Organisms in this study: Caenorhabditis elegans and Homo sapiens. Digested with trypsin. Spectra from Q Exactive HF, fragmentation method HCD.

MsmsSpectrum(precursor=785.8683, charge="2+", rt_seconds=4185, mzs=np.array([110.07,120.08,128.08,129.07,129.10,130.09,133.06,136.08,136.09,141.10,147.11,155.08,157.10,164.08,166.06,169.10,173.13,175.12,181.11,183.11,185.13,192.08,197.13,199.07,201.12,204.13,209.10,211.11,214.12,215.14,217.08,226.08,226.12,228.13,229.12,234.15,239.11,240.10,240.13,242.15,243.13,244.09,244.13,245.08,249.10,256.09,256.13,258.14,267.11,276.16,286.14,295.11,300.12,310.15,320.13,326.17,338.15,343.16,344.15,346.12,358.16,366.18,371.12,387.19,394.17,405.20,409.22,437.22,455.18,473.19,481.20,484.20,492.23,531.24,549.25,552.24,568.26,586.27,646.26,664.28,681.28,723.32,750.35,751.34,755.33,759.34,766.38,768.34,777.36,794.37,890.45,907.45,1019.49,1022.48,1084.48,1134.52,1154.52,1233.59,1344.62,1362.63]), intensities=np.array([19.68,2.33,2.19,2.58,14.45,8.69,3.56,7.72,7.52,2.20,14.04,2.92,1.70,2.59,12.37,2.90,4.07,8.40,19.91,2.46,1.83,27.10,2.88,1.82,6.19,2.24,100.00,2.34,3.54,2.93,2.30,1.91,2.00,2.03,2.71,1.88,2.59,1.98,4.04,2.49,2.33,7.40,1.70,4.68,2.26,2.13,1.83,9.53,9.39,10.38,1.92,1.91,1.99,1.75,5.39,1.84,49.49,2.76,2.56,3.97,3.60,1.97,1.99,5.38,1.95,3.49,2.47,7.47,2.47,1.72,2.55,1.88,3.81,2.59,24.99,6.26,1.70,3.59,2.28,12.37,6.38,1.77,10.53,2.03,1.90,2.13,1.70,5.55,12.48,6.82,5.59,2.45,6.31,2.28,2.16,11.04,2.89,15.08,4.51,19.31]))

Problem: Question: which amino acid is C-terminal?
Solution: K, lysine.

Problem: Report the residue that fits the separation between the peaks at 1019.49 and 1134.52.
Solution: The spacing of 115.03 matches aspartate (D), whose residue mass is 115.03.

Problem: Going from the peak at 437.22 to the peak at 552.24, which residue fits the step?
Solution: The spacing comes out at 115.02. That corresponds to aspartate (D), residue mass 115.03.

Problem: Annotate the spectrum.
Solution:
110.07 imm(H)
129.10 y1-H2O
130.09 y1-NH3
147.11 y1
181.11 a2
199.07 internal SE-H2O
201.12 internal EV-CO
209.10 b2
211.11 internal EV-H2O
215.14 internal EL-CO
217.08 internal SE
229.12 internal EV
239.11 internal HE-CO
243.13 internal EL
245.08 internal DE
249.10 internal HE-H2O
258.14 y2-H2O
267.11 internal HE
276.16 y2
286.14 internal LDG
310.15 a3
320.13 b3-H2O
338.15 b3
344.15 internal EVD
346.12 internal SEE
358.16 internal DEL
366.18 internal HEV
387.19 y3-H2O
405.20 y3
409.22 a4
437.22 b4
473.19 internal EVDE
481.20 internal HEVD
492.23 y4
531.24 y5-H2O
549.25 y5
552.24 b5
664.28 y6
681.28 b6
750.35 y13²⁺
777.36 y7
794.37 b7
890.45 y8
907.45 b8
1019.49 y9
1022.48 b9
1134.52 y10
1233.59 y11
1344.62 y12-H2O
1362.63 y12

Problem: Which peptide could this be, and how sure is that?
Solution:
1) AHEVDELLDGSEEK (confidence 99%)

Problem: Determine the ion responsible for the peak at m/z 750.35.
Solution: Identity of m/z 750.35: y13²⁺ - the last 13 residues (HEVDELLDGSEEK), charge 2+.

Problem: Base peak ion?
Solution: It is b2 at m/z 209.10: the first 2 residues (AH), charge 1+.